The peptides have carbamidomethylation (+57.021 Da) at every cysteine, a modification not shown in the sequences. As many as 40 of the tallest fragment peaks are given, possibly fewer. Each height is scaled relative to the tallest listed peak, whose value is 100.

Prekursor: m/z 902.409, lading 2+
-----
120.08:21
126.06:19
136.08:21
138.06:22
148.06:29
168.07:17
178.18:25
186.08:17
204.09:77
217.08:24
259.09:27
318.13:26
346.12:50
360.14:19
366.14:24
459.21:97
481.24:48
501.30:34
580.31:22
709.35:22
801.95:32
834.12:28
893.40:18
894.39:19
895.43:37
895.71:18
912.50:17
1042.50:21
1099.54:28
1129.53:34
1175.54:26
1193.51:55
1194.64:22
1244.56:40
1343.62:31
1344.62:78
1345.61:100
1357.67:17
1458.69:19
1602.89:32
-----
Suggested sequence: SEEITDSFWEVGNYK, very strong
Modified residues: none
Bonds covered: 10 of 14
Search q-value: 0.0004
Precursor neutral mass: 1802.803 Da
Order taken from the database: S1-E2, G12-K15
Peak assignments: imm. F 120.08 | imm. Y 136.08 | b2 217.08 | internal-EE 259.09 | a3 318.13 | b3 346.12 | b4 459.21 | y4 481.24 | y5 580.31 | y6 709.35 | p-H2O++ 893.40 | y7 895.43 | y8 1042.50 | y9 1129.53 | y10 1244.56 | y11 1345.61 | y12 1458.69

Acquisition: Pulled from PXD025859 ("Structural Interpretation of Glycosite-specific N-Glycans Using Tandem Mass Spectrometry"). Conditions of this sample: organism: Mus musculus; material: brain; treatment: sialidase. Digested with trypsin. Instrument: Orbitrap Fusion Lumos (fragmentation by HCD).